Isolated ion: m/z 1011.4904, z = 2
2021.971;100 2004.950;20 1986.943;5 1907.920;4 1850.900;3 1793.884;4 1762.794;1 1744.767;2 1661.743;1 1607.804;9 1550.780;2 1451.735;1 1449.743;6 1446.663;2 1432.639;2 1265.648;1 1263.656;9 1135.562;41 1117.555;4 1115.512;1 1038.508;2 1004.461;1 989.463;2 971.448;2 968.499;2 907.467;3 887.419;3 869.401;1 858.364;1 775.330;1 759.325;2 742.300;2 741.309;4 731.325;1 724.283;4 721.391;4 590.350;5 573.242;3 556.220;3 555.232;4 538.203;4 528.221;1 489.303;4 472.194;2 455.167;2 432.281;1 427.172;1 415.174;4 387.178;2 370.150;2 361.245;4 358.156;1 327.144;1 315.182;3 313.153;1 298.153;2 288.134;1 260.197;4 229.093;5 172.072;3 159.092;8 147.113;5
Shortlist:
1. NGGWGTWKPMWMTGATLK (confidence 99%)
Modifications: none
Calculated mass: 2020.9652 Da
Precursor mass error: +0.5 ppm
Backbone bonds with an ion: 17 of 17
Species: Nematostella vectensis
Neutral mass: 2020.966 Da
Order not fixed by the main ion series: none
Peak assignments: 147.11 y1+; 159.09 Imm-W; 172.07 b2+; 229.09 b3+; 260.20 y2+; 288.13 int TW; 315.18 int WK; 361.25 y3+; 387.18 a4+; 415.17 b4+; 432.28 y4+; 455.17 b5-NH3+; 472.19 b5+; 489.30 y5+; 555.23 b6-H2O+; 556.22 b6-NH3+; 573.24 b6+; 590.35 y6+; 721.39 y7+; 731.33 a7+; 741.31 b7-H2O+; 742.30 b7-NH3+; 759.33 b7+; 869.40 b8-H2O+; 887.42 b8+; 907.47 y8+; 1038.51 y9+; 1115.51 b10+; 1117.56 y10-H2O+; 1135.56 y10+; 1263.66 y11+; 1432.64 b12+; 1449.74 y12+; 1550.78 y13+; 1607.80 y14+; 1661.74 b15+; 1744.77 b16-H2O+; 1762.79 b16+; 1793.88 y15+; 1850.90 y16+; 1907.92 y17+; 2021.97 parent+

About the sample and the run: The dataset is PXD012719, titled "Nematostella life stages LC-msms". Species of origin: Nematostella vectensis. For digestion, trypsin was used. Acquisition was done on Q Exactive. Where isotope peaks gave a fragment's charge, it was converted to its singly charged m/z.